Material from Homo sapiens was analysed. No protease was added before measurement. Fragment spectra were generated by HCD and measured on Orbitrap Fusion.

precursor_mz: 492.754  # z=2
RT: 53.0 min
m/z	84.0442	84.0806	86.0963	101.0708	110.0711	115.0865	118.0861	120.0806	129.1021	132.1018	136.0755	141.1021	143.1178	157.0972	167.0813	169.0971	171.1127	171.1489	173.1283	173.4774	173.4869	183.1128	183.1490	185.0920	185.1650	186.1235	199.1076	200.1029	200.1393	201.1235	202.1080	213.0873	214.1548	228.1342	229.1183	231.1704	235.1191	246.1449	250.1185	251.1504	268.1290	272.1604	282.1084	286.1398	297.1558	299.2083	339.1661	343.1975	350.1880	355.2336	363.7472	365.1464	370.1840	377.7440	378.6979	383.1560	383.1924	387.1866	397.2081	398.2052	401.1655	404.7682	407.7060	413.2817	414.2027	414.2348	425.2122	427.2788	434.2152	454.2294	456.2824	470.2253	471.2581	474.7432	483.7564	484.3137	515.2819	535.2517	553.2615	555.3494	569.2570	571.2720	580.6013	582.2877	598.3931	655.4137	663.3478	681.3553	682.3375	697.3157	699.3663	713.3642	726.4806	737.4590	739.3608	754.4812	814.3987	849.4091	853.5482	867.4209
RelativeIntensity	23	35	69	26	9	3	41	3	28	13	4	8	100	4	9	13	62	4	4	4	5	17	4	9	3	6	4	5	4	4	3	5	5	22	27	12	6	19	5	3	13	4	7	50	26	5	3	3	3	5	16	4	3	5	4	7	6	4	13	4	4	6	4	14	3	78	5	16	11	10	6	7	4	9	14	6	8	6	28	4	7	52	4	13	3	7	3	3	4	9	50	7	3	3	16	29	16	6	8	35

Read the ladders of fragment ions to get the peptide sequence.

The neutral mass is 983.493 Da for the 2+ precursor at m/z 492.754.

y fragments, read from the C-terminus, starting with one water and one proton (19.018):
y1 118.0861: +99.0683 = V
y2 246.1449: +128.0588 = Q
y4 414.2348: +168.0899 = a gap that may be A + P (this step gives no order)
y5 515.2819: +101.0471 = T
y7 699.3663: +184.0844 = a gap that may be P + S (this step gives no order)
y8 814.3987: +115.0324 = D
Whole peptide (MH+) minus the last y ion: 170.10 = a gap that may be A + V, or G + L/I (this step gives no order)

b ions in order from the N-terminus, measured from a proton (1.007):
b2 171.1127: +170.1054 = a gap that may be A + V, or G + L/I (this step gives no order)
b3 286.1398: +115.0271 = D
b4 383.1924: +97.0526 = P
b5 470.2253: +87.0329 = S
b6 571.2720: +101.0467 = T
b8 739.3608: +168.0888 = a gap that may be A + P (this step gives no order)
b9 867.4209: +128.0601 = Q
Between the last b ion and the whole peptide (MH+ - H2O): 99.07 = V

Sequence with mass gaps: <gap 170.1054>DPST<gap 168.0888>QV.

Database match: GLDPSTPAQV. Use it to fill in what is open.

The gap of 170.1054 is GL, calculated 170.106.
The gap of 168.0888 is PA, calculated 168.090.
Its calculated mass is 983.492 Da, and the precursor gives 983.493.

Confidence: 0.99
What each peak is:
- y1+, 118.0861
- y2+, 246.1449
- y4+, 414.2348
- y5+, 515.2819
- y7+, 699.3663
- y8+, 814.3987
- b2+, 171.1127
- b3+, 286.1398
- b4+, 383.1924
- b5+, 470.2253
- b6+, 571.2720
- b8+, 739.3608
- b9+, 867.4209
- y2-H2O+, 228.1342
- y2-NH3+, 229.1183
- y4-NH3+, 397.2081
- y7-H2O+, 681.3553
- y7-NH3+, 682.3375
- b3-H2O+, 268.1290
- b6-H2O+, 553.2615
- b9-H2O+, 849.4091
- a2+, 143.1178
- internal PA-CO, 141.1021
- internal PS-CO, 157.0972
- internal PS-H2O, 167.0813
- internal PA, 169.0971
- internal PS, 185.0920
- internal TP, 199.1076
- internal AQ, 200.1029
- internal DP, 213.0873
- internal PAQ, 297.1558
- internal TPAQ, 398.2052
- internal DPST, 401.1655
- internal PSTPA, 454.2294
- internal PSTPAQ, 582.2877
- imm. Q-NH3, 84.0442
- imm. L/I, 86.0963
- imm. Q, 101.0708